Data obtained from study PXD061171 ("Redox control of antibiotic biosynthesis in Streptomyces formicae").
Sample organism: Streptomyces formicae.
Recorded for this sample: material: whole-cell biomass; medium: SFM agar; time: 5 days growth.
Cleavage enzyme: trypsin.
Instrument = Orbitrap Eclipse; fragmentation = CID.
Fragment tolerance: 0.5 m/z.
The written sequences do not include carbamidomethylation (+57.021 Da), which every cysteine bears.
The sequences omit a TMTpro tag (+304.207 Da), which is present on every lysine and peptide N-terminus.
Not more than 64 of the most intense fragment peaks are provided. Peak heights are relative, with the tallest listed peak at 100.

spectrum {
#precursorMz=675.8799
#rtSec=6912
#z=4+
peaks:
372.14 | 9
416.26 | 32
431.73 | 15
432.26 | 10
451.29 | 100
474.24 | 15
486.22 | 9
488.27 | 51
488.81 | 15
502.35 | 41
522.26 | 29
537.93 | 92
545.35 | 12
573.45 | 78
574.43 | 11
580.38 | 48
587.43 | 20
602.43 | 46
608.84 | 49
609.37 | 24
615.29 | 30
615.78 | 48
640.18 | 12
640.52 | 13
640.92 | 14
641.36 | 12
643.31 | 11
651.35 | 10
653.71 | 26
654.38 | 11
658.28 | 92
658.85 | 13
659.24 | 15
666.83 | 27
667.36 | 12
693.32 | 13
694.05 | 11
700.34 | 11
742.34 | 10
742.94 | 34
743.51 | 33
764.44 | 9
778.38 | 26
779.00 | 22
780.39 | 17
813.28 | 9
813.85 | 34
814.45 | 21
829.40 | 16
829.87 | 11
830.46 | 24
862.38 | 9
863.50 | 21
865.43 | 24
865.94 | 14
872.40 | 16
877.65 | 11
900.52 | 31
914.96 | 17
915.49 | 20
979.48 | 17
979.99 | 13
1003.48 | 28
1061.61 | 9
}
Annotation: {"y1": 451.29, "y2": 580.38, "b9++": 608.84, "b10++": 658.28, "y9++": 693.32, "y10++": 742.94, "y3": 743.51, "y11++": 778.38, "b12++": 780.39, "y12++": 813.85, "b13++": 829.87, "b5": 862.38, "y13++": 863.50, "b14++": 865.43, "y4": 872.40, "b15++": 914.96, "b16++": 979.48}
Peptide candidates:
1. FIPEALVAAVDEVAVEYEK: 0.99
Formula: C113[13C]14H200N22[15N]4O37
Theoretical neutral mass: 2699.4919 Da
Precursor error: -0.5 ppm
Share of listed intensity explained: 35%
Cleavages seen: 13 of 18
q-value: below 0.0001
From protein: Tryptophan synthase beta chain (trpB, A0A291Q5L2)
Measured neutral mass: 2699.490 Da